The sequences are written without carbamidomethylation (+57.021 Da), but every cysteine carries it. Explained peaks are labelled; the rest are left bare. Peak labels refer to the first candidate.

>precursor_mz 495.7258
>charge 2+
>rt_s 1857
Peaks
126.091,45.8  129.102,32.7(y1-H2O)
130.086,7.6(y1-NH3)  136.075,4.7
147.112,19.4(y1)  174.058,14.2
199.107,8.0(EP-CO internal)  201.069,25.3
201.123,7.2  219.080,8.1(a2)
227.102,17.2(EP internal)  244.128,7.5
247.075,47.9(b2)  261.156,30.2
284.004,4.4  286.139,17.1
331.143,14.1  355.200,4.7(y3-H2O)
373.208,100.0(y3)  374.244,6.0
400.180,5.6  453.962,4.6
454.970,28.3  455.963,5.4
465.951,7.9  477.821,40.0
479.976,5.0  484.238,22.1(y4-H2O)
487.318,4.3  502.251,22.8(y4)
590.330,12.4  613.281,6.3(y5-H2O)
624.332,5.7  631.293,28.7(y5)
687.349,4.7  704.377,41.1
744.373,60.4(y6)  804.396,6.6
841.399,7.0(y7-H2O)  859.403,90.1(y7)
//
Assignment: MDLEEPEK
Certainty: near certain
Mods: none; Formula: C41H67N9O17S; Precursor error: -0.5 ppm; Bonds covered: 6 of 7; Taxon: Homo sapiens; Neutral mass: 989.437 Da

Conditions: The sample was obtained from Homo sapiens. Digested with trypsin. Fragment ions were generated by HCD.